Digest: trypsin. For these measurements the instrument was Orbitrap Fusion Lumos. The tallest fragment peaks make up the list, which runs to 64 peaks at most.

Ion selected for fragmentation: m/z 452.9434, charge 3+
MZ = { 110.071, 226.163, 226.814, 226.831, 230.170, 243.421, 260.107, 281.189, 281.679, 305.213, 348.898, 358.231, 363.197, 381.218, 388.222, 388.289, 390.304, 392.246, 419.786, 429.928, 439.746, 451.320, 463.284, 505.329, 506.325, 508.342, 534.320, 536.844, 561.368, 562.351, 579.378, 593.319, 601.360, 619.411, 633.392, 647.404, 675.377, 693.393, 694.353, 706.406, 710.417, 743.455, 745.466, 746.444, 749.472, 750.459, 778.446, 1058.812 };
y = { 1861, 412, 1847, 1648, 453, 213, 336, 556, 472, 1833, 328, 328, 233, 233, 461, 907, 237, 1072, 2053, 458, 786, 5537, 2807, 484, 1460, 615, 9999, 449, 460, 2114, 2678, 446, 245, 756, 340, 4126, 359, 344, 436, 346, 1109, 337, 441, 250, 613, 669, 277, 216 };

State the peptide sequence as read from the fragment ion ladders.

Since the precursor at m/z 452.9434 has charge 3+, its neutral mass is 1355.808 Da.

y series, read from the C-terminus, starting from water plus a proton (19.018):
y1 451.320: +432.302 = K(+304.21)
y2 579.378: +128.058 = Q
y3 710.417: +131.039 = M
Taking the last y ion from MH+ leaves 646.40 = a gap, perhaps R + W, after taking off the terminal +304.21

b ions: N-terminus first, starting mass one proton (1.007):
b1 392.246: +391.239 = S with the terminal +304.21
b2 463.284: +71.038 = A
b3 534.320: +71.036 = A
b4 647.404: +113.084 = L/I
b5 778.446: +131.042 = M
Last b ion to MH+ minus water: 560.36 = a gap, perhaps K(+304.21) + Q

Matched to (+304.21)-SAAIMQK(+304.21), 1355.809 Da calc. Note that the steps do not separate L from I.

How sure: near certain, 99%
Peak annotations:
226.163	y1²⁺
260.107	internal MQ
281.679	y2-NH3²⁺
305.213	whole tag
392.246	b1
451.320	y1
463.284	b2
506.325	a3
534.320	b3
561.368	y2-H2O
562.351	y2-NH3
579.378	y2
619.411	a4
647.404	b4
693.393	y3-NH3
710.417	y3
778.446	b5